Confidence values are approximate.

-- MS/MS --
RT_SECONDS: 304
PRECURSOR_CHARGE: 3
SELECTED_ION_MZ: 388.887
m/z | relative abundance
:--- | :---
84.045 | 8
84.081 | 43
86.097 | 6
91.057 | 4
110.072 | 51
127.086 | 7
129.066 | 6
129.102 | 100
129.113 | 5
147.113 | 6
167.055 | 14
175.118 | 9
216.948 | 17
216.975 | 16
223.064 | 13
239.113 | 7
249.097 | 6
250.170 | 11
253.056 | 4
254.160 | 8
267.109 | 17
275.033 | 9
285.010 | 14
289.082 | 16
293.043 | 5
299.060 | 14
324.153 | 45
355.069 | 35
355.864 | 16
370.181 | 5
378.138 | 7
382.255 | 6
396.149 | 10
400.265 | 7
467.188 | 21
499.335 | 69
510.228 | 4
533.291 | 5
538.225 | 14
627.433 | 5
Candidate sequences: {"HEEAAKPRKV": "99%"}
PTMs: none; Elemental formula: C50H85N17O15; Source protein: Basement membrane-specific heparan sulfate proteoglycan core protein (HERILL_LOCUS9420, A0A7R8UVH4); Protein positions: 144-153; Neutral mass: 1163.639 Da
Assignments:
84.045  imm E-H2O
84.081  imm K-NH3
110.072  imm H
129.113  imm R
239.113  a2
249.097  b2-H2O
250.170  y4^2
267.109  b2
378.138  b3-H2O
382.255  int(KPR)
396.149  b3
467.188  b4
499.335  y4
510.228  a5
538.225  b5
627.433  y5

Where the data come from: The biological material was derived from Hermetia illucens. The peptides under study were measured in the absence of a protease digestion step. Instrument = Q Exactive HF-X; fragmentation = HCD.